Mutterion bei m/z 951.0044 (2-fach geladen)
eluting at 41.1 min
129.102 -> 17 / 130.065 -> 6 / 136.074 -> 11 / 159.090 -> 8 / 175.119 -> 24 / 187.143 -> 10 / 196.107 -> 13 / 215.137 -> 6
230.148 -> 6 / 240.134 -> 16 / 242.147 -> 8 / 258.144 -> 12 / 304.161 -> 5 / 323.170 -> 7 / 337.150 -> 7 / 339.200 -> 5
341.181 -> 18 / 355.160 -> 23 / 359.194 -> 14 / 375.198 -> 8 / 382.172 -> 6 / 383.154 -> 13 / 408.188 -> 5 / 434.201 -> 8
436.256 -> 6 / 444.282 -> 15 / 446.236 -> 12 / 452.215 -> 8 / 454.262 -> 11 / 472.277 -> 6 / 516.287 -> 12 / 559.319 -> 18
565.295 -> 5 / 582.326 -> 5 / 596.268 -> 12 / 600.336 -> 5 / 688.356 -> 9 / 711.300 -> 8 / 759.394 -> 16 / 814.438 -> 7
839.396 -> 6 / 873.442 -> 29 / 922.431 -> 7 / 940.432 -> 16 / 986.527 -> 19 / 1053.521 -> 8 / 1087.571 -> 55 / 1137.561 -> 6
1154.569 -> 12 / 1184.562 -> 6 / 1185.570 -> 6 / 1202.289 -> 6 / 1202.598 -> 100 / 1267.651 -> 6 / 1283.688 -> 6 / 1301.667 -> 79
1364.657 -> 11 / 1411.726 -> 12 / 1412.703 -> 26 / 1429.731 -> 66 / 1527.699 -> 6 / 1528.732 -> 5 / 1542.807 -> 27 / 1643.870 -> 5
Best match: K(fo)TTLQVDTLNAELAAER
Posterior probability: 45%
Also possible: (fo)-KTTLQVDTLNAELAAER 40%; something else 15%
Ions assigned (best match):
- y1, 175.119
- y2, 304.161
- y3, 375.198
- y4, 446.236
- y5, 559.319
- y6, 688.356
- y7, 759.394
- y8, 873.442
- y9, 986.527
- y10, 1087.571
- y11, 1202.598
- y12, 1301.667
- y13, 1429.731
- y14, 1542.807
- y15, 1643.870
- b2, 258.144
- b3, 359.194
- b4, 472.277
- b5, 600.336
- b7, 814.438
- y11-NH3, 1185.570
- y13-H2O, 1411.726
- y13-NH3, 1412.703
- b2-H2O, 240.134
- b3-H2O, 341.181
- b4-H2O, 454.262
- b5-H2O, 582.326
- a1, 129.102
- a2, 230.148
- a4, 444.282
- internal TL-CO, 187.143
- internal TL, 215.137
- internal LQ, 242.147

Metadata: Digestion protease: trypsin. Spectra were recorded on Orbitrap Fusion Lumos using HCD fragmentation.